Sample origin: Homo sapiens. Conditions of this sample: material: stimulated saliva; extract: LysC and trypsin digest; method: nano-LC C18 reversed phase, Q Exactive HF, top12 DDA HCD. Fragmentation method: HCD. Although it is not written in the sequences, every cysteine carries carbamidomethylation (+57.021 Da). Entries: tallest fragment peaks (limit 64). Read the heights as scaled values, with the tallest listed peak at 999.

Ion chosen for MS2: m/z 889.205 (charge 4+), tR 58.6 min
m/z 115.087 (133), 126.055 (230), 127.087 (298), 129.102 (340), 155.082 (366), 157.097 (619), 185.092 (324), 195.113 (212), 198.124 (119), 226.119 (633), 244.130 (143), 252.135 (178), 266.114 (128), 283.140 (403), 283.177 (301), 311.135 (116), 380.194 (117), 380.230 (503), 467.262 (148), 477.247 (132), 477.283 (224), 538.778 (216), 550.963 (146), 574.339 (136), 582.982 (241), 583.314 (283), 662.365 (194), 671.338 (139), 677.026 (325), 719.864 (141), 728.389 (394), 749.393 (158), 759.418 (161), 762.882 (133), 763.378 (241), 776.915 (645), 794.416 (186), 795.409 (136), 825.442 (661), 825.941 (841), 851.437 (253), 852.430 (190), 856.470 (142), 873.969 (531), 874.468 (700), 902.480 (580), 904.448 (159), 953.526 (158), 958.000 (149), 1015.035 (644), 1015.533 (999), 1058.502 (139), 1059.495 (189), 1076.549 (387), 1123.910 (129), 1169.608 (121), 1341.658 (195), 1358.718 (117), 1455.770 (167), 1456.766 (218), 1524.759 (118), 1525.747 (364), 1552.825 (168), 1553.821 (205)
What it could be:
1. SPPGKPQGPPPQ[Deamidated]GGNQPQGPPPPPGKPQGPPPQGGNK [0.35]
2. SPPGKPQGPPPQGGNQ[Deamidated]PQGPPPPPGKPQGPPPQGGNK [0.20]
3. SPPGKPQGPPPQGGN[Deamidated]QPQGPPPPPGKPQGPPPQGGNK [0.15]
4. SPPGKPQGPPPQGGNQPQ[Deamidated]GPPPPPGKPQGPPPQGGNK [0.15]
5. another sequence or form [0.15]
Observed mass: 3552.791 Da
Peak annotations (top candidate):
y5++: 252.135
y8: 794.416
y9: 851.437
y11: 1076.549
y11++: 538.778
y14: 1358.718
y15: 1455.770
y15++: 728.389
y16: 1552.825
y16++: 776.915
y17++: 825.442
y18++: 873.969
y18+++: 582.982
y19++: 902.480
y21++: 1015.035
y21+++: 677.026
y35+++: 1123.910
b2: 185.092
b5: 467.262
b8: 749.393
b16: 1525.747
b16++: 763.378
b19++: 904.448
y1-H2O: 129.102
y2-NH3: 244.130
y20-NH3++: 958.000
a2: 157.097
int PG-CO: 127.087
int PG: 155.082
int PP: 195.113
int PQ-CO: 198.124
int PQ: 226.119
int PQG: 283.140
int PGK: 283.177
int PQGP: 380.194
int PPGK: 380.230
int PQGPP: 477.247
int PPGKP: 477.283
int PPPPGK: 574.339
y18+++ 13C: 583.314
y17++ 13C: 825.941
y18++ 13C: 874.468
y21++ 13C: 1015.533
y15 13C: 1456.766
y16 13C: 1553.821